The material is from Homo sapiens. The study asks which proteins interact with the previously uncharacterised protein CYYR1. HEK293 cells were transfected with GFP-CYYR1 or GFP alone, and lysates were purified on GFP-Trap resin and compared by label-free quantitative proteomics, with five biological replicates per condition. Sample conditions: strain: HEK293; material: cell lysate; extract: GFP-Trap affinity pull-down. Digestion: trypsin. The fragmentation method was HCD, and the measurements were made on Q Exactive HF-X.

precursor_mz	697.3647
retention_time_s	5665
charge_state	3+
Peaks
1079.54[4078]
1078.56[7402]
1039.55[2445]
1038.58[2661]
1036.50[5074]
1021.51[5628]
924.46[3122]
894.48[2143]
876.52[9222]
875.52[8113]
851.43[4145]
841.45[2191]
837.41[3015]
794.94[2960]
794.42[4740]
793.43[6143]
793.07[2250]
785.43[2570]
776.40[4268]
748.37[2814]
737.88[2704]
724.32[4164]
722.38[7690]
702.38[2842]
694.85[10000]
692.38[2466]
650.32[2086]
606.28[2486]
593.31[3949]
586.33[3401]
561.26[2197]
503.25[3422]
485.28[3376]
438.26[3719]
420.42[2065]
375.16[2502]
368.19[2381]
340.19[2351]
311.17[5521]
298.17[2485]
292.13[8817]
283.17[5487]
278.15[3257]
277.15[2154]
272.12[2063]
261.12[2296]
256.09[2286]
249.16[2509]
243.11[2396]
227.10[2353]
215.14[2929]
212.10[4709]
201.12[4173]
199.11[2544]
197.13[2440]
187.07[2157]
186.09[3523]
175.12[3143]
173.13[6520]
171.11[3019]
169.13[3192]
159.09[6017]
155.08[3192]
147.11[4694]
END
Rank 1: AGYITPVPGGVGPMTVAMLMK (confidence 99%)
Formula: C94H156N22O25S3
Intensity explained: 33%
Protein: Bifunctional methylenetetrahydrofolate dehydrogenase/cyclohydrolase, mitochondrial (MTHFD2, P13995)
Location: 302-322
Observed mass: 2089.072 Da
Residues whose order the peaks leave open: A1-Y3, I4-V7, P8-V11, A17-L19
Labelled peaks: 147.11: y1; 212.10: int. PGG; 261.12: y2-NH3; 278.15: y2; 292.13: b3; 298.17: int. TPV; 311.17: int. VPGG; 368.19: int. PGGVG; 593.31: y5; 692.38: y6; 694.85: y14²⁺; 702.38: b7; 776.40: y7-NH3; 793.43: y7; 924.46: y8; 1021.51: y9; 1078.56: y10